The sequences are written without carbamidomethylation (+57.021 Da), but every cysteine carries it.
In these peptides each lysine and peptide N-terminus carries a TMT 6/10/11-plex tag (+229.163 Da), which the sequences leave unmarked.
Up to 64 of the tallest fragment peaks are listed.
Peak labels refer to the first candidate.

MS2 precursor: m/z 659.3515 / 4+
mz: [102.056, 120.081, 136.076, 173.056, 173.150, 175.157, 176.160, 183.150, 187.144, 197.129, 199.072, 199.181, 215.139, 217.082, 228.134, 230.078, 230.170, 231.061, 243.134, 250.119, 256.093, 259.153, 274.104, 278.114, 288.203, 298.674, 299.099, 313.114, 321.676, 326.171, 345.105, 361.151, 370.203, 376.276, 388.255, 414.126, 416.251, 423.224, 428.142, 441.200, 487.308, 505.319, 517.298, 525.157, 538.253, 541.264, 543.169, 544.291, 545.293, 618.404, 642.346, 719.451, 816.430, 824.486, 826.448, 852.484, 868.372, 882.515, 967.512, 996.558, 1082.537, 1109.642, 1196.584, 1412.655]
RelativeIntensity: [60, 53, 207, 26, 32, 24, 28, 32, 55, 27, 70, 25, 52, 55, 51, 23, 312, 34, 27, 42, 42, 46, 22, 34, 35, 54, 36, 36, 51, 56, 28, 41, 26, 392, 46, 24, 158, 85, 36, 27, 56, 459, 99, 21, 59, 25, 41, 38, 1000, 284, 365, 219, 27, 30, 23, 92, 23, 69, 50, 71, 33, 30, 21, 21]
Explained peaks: y1 +K (376.28), y2 +E (505.32), y3 +L (618.40), y4 +T (719.45), y5 +Y (882.52), y6 +N (996.56), y7 +I (1109.64), b1 +W (416.25), b2 +E (545.29), b3 +P (642.35), b5 +PL (852.48), b6 +D (967.51), b7 +D (1082.54), b9 +GG (1196.58), b11 +SE (1412.66), y2-H2O (487.31), a1 (388.26), a2 (517.30), a5 (824.49), int(DG) (173.06), int(TL-CO) (187.14), int(TL-H2O) (197.13), int(SE-H2O) (199.07), int(TL) (215.14), int(SE) (217.08), int(IN) (228.13), int(DGG) (230.08), int(DD) (231.06), int(EI) (243.13), int(NY-CO) (250.12), int(GSE-H2O) (256.09), int(GSE) (274.10), int(NY) (278.11), int(PLD) (326.17), int(DDGG) (345.11), int(PPLD) (423.22), int(PLDD) (441.20), int(PPLDD) (538.25), imm E (102.06), imm Y (136.08), intact tag (230.17)
Rank 1: WEPPLDDGGSEIINYTLEK, probability 99%
Mods: only the fixed ones; Bond coverage: 15 of 18; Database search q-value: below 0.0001; From protein: Titin (Ttn, A2ASS6); Order not fixed by the main ion series: P4-L5, S10-E11

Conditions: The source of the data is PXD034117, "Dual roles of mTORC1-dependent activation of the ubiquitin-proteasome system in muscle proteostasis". Sample source (organism): Mus musculus. The sample: material: skeletal muscle. Proteins were proteolysed with trypsin. Spectra were acquired on Q Exactive HF.